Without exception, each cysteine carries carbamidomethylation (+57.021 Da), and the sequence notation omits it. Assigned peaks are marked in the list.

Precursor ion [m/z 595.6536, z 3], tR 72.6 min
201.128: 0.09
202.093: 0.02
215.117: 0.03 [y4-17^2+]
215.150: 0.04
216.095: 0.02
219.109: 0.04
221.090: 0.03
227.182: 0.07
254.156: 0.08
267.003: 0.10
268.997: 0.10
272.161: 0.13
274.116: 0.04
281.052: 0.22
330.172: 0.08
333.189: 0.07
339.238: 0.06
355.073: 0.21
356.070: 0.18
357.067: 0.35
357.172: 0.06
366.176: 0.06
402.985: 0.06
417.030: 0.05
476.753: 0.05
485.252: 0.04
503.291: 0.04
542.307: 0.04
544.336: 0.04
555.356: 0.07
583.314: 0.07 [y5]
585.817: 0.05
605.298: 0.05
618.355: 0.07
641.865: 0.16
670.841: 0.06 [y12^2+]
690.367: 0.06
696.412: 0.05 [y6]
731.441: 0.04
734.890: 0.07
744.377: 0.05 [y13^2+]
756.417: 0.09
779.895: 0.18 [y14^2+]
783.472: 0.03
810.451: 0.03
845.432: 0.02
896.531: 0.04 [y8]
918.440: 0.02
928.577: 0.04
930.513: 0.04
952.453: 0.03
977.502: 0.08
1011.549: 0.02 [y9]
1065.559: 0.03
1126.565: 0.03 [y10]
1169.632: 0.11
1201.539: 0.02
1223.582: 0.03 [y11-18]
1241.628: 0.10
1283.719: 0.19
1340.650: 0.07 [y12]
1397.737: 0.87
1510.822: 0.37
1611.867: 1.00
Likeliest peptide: LLAFVDDDSLIHDIAK
Probability correct: 90%
Could also be: none found
Calculated mass: 1783.9356 Da
Mass error: +1.9 ppm
Intensity explained: 10%
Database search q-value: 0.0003
Precursor neutral mass: 1783.939 Da
Residues the ladder does not order: V5-D6, S9-L10, H12-K16

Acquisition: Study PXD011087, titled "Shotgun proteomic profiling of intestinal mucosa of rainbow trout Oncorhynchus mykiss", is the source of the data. Sample: Oncorhynchus mykiss. Recorded for this sample: material: posterior intestinal mucosa; treatment: mock exposure (sterile tryptic soya broth); time: 3 days post exposure; extract: FASP tryptic digest. The proteins had been digested by trypsin. Which instrument? TripleTOF 5600.